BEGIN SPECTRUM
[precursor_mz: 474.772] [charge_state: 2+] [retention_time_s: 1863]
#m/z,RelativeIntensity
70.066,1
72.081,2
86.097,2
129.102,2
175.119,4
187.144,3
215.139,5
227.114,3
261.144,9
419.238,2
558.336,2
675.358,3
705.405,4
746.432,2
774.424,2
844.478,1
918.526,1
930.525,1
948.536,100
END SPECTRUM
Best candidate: SRFGGAVVR
Chance of being right: 90%
Molecular formula: C41H69N15O11 | Calculated mass: 947.5301 Da | Explained intensity: 82% | Backbone bonds with an ion: 4 of 8 | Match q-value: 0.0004 | Protein: Vascular endothelial growth factor A, long form (VEGFA, P15692) | Residues: 62-70 | Species: Homo sapiens | Residues whose order the peaks leave open: S1-R2, G4-V7
Peak identities: y1 at 175.119 | y6 at 558.336 | y7 at 705.405 | b7 at 675.358 | b8 at 774.424 | y8-NH3 at 844.478 | b2-NH3 at 227.114 | a8 at 746.432 | parent at 948.536 | imm. V at 72.081

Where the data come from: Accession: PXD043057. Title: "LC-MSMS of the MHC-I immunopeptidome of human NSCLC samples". Sample organism: Homo sapiens. Enzyme: none (no digestion step). Acquisition instrument: orbitrap.